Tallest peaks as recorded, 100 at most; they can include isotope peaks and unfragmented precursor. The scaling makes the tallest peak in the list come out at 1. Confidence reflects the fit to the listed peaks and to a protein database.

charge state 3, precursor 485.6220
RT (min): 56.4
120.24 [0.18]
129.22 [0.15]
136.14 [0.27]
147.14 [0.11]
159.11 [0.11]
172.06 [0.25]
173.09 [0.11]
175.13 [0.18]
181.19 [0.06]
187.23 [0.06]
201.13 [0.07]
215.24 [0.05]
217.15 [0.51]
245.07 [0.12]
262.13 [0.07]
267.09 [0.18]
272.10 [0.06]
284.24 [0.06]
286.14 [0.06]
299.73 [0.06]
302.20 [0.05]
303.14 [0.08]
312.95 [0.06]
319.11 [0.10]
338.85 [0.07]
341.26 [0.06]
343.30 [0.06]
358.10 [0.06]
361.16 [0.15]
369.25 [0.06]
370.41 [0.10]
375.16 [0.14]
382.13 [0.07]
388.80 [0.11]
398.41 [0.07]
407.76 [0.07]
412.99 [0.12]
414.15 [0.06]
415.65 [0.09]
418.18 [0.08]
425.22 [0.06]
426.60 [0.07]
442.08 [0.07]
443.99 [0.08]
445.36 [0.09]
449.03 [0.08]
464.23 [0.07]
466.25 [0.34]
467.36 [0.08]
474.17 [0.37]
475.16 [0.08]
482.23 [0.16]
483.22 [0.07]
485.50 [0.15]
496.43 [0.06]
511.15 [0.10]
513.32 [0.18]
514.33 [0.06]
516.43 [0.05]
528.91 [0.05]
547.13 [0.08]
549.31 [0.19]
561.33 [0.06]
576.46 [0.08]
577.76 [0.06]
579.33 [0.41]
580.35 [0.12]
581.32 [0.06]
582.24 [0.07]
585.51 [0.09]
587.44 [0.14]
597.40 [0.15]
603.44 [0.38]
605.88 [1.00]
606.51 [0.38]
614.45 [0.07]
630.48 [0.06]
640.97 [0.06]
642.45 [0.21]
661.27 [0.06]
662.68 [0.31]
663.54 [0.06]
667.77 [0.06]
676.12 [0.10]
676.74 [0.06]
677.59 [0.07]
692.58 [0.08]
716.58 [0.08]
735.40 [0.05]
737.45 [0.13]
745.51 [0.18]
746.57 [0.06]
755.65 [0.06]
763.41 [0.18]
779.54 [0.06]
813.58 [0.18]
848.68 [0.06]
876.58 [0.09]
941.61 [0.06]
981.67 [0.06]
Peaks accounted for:
* 175.13 = y1 +R
* 262.13 = y2 +S
* 361.16 = y3 +V
* 474.17 = y4 +I
* 603.44 = y5 +E
* 716.58 = y6 +L
* 813.58 = y7 +P
* 941.61 = y8 +Q
* 549.31 = y9++ +R
* 605.88 = y10++ +L
* 662.68 = y11++ +I
* 642.45 = b5
* 370.41 = b6++ +P
* 981.67 = b8 +LE
* 640.97 = b11++ +IVS
* 217.15 = a2
* 245.07 = b2 or y2-NH3
* 475.16 = y4 M+1
Peptide: MILRQPLEIVSR
ID confidence: near certain, 99%
Other candidates: none close
Formula: C64H115N19O17S
Calculated mass: 1453.8439 Da
Precursor error: +0.2 ppm
Bonds covered: 11 of 11
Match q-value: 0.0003
Source protein: Small ribosomal subunit protein uS9 (rpsI, A9W606)
Observed mass: 1453.844 Da

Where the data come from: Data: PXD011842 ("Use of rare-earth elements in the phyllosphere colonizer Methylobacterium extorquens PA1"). Sample species: Methylorubrum extorquens PA1. The sample: strain: PA1; material: bacterial cells. Enzyme: trypsin. Mass spectrometer: Orbitrap Fusion. Fragmentation method: HCD. Fragment tolerance: 0.5 m/z.